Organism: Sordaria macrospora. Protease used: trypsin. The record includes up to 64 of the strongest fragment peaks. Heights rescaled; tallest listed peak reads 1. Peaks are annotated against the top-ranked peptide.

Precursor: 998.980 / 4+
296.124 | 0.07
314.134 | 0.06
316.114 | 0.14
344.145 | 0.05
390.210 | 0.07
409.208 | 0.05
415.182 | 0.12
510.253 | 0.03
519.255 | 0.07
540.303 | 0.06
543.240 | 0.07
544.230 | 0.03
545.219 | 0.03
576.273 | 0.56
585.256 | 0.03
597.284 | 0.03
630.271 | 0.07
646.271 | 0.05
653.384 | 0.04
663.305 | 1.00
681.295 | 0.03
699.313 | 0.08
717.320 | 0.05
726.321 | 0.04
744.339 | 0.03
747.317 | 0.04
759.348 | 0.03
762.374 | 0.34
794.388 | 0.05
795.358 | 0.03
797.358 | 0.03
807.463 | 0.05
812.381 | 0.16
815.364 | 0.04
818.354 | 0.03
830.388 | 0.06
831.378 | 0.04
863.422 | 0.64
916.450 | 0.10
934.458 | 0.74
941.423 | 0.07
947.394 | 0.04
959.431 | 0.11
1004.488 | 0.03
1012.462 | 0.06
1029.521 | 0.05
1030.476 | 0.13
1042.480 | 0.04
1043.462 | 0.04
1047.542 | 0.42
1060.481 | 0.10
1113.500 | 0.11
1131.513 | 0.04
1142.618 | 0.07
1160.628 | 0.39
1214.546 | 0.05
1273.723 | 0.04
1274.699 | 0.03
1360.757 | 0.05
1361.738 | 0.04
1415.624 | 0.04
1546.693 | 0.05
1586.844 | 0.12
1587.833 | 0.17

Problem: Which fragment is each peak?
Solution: y3 (390.210); y4 (519.255); y5 (576.273); y6 (663.305); y7 (762.374); y8 (863.422); y9 (934.458); y10 (1047.542); y11 (1160.628); y15 (1586.844); b3 (316.114); b4 (415.182); b5 (543.240); b6 (630.271); b8 (830.388); b9 (959.431); b10 (1030.476); b11 (1131.513); y9-H2O (916.450); y11-H2O (1142.618); b8-H2O (812.381); b9-H2O (941.423); b10-H2O (1012.462); b11-H2O (1113.500); b12-H2O (1214.546); b14-H2O (1415.624); PES-H2O internal (296.124); PES internal (314.134); DEV internal (344.145); PESIL internal (540.303); PESILL internal (653.384)

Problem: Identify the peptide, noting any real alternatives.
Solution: ADEVQSSIEATTSNIDDLEASETPESILLATVSGEQSR [0.99]